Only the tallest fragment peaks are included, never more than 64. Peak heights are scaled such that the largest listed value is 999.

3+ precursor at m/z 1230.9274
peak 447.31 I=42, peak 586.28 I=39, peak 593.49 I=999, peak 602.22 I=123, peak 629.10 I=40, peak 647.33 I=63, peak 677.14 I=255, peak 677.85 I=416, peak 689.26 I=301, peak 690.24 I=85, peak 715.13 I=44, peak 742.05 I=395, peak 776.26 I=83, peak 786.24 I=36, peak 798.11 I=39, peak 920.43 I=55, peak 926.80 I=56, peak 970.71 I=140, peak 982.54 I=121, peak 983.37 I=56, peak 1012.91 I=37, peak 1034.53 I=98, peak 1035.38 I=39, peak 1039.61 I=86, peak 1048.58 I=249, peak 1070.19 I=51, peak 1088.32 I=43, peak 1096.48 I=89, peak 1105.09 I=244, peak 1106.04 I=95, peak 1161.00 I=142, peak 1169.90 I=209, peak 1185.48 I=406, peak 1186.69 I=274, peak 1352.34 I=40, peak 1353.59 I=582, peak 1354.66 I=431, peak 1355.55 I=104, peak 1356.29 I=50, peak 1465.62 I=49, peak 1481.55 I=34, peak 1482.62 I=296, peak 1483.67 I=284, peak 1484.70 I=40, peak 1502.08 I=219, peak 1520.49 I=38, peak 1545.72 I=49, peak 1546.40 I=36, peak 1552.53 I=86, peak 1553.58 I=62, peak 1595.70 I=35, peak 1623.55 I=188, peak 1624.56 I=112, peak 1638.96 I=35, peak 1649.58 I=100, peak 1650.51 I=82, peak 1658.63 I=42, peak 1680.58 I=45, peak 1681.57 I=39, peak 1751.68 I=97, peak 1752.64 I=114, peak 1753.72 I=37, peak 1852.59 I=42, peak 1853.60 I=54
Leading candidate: [TMT6plex]-GEGESPPVN[Ammonia-loss]GTDEAAGATGDAIEPAPPSQEAEAK[TMT6plex]
Confidence: 0.40
Measured neutral mass: 3689.760 Da
Peak assignments: 447.31 (y2+) | 647.33 (y4+) | 776.26 (y5+) | 1088.32 (y8+) | 1185.48 (y9+) | 593.49 (y9++) | 1353.59 (y11+) | 677.85 (y11++) | 1482.62 (y12+) | 742.05 (y12++) | 1595.70 (y13+) | 970.71 (y17++) | 1034.53 (y19++) | 1070.19 (y20++) | 1502.08 (y29++) | 1545.72 (y30++) | 602.22 (b4+) | 689.26 (b5+) | 786.24 (b6+) | 982.54 (b8+) | 1481.55 (b13+) | 1552.53 (b14+) | 1623.55 (b15+) | 1680.58 (b16+) | 1751.68 (b17+) | 1852.59 (b18+) | 926.80 (b18++) | 1012.91 (b20++) | 1048.58 (b21++) | 1105.09 (b22++) | 1658.63 (b33++) | 1465.62 (y12-NH3+) | 1039.61 (b21-H2O++) | 1169.90 (y22++ or b23++) | 690.24 (b5+ iso1) | 983.37 (b8+ iso1) | 1354.66 (y11+ iso1) | 1483.67 (y12+ iso1) | 1553.58 (b14+ iso1) | 1624.56 (b15+ iso1) | 1681.57 (b16+ iso1) | 1752.64 (b17+ iso1) | 1853.60 (b18+ iso1)

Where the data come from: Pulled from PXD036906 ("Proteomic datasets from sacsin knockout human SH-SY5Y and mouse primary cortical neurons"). Derived from Mus musculus. Proteolysis was carried out with trypsin. Fragmentation type: CID. Expect fragment mass errors of up to 0.5 m/z.